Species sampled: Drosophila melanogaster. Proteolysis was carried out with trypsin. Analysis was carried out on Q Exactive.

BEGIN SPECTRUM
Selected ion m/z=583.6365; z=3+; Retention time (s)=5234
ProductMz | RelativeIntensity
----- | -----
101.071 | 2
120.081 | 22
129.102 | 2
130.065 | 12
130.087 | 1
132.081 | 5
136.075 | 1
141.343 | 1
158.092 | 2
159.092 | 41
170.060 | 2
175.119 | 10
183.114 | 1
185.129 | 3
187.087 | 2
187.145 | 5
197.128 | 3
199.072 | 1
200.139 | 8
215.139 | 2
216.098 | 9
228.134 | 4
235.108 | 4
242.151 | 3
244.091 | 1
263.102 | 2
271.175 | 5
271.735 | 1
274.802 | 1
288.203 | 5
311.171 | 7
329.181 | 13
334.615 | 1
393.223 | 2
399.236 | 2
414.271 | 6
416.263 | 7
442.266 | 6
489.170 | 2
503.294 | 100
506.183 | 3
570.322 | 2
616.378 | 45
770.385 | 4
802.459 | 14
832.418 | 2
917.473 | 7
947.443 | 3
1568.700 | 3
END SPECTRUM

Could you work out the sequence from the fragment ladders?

Precursor at m/z 583.6365 and 3+, hence neutral mass 1747.888 Da.

y-ion series, C-terminus onward, starting at 19.018 (water plus a proton):
y1 175.119: +156.101 = R
y2 288.203: +113.084 = L/I
y3 416.263: +128.060 = Q
y4 503.294: +87.031 = S
y5 616.378: +113.084 = L/I
y6 802.459: +186.081 = W
y7 917.473: +115.014 = D
MH+ exceeds the last y ion by 831.42, corresponding to residues not identified by this step

b ladder from the N-terminus, baseline proton = 1.007:
b2 215.139: +214.132 = a gap that could be L/I + T
b3 329.181: +114.042 = N
b4 442.266: +113.085 = L/I
b5 570.322: +128.056 = Q
b7 832.418: +262.096 = a gap that could be D + F, or M + M
b8 947.443: +115.025 = D

Sequence with mass gaps: {214.132}NLQ{262.096}DWLSQLR. Read L as L or I.

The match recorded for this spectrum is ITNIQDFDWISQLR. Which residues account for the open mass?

214.132 = IT (calculated 214.132)
262.096 = DF (calculated 262.095)
The peptide's calculated mass is 1747.889 Da.

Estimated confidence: 99%
What each peak is: imm. Q 101.071; imm. F 120.081; y1-NH3 158.092; imm. W 159.092; y1 175.119; a2 187.145; b2-H2O 197.128; internal NI-CO 200.139; b2 215.139; internal TN 216.098; internal NI 228.134; internal DF-CO 235.108; internal IQ 242.151; internal QD 244.091; internal DF 263.102; y2-NH3 271.175; y2 288.203; b3-H2O 311.171; b3 329.181; y6-NH3(2+) 393.223; y3-NH3 399.236; a4 414.271; y3 416.263; b4 442.266; y4 503.294; b5 570.322; y5 616.378; y6 802.459; b7 832.418; y7 917.473; b8 947.443